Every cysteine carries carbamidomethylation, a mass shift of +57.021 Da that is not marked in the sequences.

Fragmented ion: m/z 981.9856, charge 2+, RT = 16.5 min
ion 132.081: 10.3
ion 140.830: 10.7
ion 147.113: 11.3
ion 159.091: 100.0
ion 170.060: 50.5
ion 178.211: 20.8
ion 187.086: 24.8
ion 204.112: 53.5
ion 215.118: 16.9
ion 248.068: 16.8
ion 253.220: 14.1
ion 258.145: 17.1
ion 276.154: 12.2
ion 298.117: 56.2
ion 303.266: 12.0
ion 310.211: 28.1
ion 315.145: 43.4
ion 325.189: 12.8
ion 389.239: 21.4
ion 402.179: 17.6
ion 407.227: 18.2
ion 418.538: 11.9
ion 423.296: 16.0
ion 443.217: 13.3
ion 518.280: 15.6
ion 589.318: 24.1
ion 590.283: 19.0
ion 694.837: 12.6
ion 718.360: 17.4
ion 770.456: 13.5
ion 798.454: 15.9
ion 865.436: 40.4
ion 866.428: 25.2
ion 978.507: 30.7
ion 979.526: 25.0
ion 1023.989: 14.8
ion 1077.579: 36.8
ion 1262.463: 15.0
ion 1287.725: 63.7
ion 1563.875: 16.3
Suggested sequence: WQSCNPLVLFEAEIEK
Probability correct: 0.99
Other contenders: nothing close
Modifications: only the fixed ones; Chemical formula: C89H135N21O27S; Precursor error: +0.5 ppm; Intensity explained: 58%; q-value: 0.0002; Order not fixed by the main ion series: W1-Q2, C4-N5, P6-L7
Assigned peaks: 159.09 [imm. W], 1287.73 [y11+], 298.12 [b2-NH3+], 315.15 [b2+], 865.44 [y7+], 1077.58 [y9+], 978.51 [y8+], 310.21 [int PLV], 589.32 [y5+], 389.24 [y3+], 402.18 [b3+], 718.36 [y6+], 258.15 [y2-H2O+], 248.07 [int SC], 423.30 [int PLVL], 518.28 [y4+], 325.19 [int NPL], 276.15 [y2+], 147.11 [y1+]

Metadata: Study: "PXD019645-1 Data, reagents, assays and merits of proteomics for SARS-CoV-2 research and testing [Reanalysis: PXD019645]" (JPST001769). Cleavage enzyme: trypsin. Acquired on Orbitrap Fusion Lumos.